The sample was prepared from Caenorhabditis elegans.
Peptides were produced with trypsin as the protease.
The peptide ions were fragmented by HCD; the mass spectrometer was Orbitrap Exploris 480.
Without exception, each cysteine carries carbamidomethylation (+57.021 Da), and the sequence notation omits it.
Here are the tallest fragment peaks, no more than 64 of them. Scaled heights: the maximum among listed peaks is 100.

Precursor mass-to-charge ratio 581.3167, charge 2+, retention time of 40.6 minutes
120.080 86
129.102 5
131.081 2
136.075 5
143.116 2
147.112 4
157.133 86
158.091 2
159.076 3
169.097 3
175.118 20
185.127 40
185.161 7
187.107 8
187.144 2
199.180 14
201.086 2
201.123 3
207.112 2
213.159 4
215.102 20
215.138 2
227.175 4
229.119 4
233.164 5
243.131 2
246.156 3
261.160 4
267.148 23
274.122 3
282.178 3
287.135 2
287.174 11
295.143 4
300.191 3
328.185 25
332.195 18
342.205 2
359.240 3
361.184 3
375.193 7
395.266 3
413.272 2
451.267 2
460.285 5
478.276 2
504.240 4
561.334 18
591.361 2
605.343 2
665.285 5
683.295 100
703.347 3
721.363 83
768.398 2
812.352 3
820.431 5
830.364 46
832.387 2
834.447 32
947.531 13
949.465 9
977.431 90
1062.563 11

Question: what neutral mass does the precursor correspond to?
First m/z − 1.00728, then × 2: 1160.619 Da.

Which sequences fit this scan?
VDLICTTLAR [near certain]

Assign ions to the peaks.
721.36,y6
834.45,y7
328.19,b3
175.12,y1
215.10,b2
561.33,y5
947.53,y8
1062.56,y9
187.11,a2
460.29,y4
300.19,a3
703.35,y6-H2O
246.16,y2
361.18,y6(2+)
359.24,y3
158.09,y1-NH3

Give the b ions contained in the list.
b2 and b3.